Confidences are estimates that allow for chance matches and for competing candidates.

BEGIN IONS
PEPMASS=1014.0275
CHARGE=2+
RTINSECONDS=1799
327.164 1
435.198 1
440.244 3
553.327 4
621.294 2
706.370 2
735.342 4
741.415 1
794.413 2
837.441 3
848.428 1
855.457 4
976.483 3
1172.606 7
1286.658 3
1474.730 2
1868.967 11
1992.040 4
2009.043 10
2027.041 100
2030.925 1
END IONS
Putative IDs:
  GTPALISTNPVQINSVQC[+57.0215]K (very high, 99%)
Modifications: carbamidomethylation on C18 | Molecular formula: C86H147N25O29S | Theoretical neutral mass: 2026.0517 Da | Matched intensity: 90% | Protein match: Uncharacterized protein (PDIGIT_LOCUS2019, A0A9W4U7A9) | Protein's organism: Periconia digitata | Order not shown by the fragments: G1-T2, P3-A4, S7-T8, P10-V11, S15-V16, Q17-K19
Assigned peaks:
b4	327.164
y3	435.198
b5	440.244
b6	553.327
y5	621.294
y6	735.342
b8	741.415
y14(2+)	794.413
b9-H2O	837.441
y7	848.428
b9	855.457
y8	976.483
y10	1172.606
y11	1286.658
y13	1474.730
y17	1868.967
parent	2027.041

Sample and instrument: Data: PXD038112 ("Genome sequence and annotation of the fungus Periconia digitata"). The sample comes from Periconia digitata. The sample: strain: Y3 (CNCM I-4278); material: mycelium. The digest was prepared with trypsin. Acquisition was done on timsTOF Pro.